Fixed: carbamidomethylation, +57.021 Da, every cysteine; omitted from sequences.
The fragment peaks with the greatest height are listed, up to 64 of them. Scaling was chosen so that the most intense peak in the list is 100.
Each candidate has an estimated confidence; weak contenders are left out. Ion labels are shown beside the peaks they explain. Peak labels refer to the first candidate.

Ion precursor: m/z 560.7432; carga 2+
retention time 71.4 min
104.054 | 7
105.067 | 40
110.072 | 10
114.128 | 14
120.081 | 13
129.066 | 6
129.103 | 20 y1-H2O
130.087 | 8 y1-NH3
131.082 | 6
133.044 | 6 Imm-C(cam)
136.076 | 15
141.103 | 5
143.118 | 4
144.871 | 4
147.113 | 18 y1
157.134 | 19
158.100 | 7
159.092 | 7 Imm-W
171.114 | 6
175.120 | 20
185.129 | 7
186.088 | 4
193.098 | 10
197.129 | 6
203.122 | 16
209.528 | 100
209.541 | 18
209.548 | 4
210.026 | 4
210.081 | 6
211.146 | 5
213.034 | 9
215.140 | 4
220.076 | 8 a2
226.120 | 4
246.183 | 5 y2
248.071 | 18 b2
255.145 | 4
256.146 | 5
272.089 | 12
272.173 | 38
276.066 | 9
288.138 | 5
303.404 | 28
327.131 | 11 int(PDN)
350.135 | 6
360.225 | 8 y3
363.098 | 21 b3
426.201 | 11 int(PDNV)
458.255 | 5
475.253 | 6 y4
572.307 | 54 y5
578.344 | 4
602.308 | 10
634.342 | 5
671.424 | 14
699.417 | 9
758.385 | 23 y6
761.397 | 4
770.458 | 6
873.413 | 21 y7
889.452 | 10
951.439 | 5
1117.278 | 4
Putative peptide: SCDWPDNVK (prob. 99%)
PTMs: only the fixed ones
Theoretical neutral mass: 1119.4655 Da
Share of listed intensity explained: 31%
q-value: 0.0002
Observed mass: 1119.472 Da

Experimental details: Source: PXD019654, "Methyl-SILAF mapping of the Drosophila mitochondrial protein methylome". Species sampled: Drosophila melanogaster. Digestion: trypsin. Fragmentation type: HCD.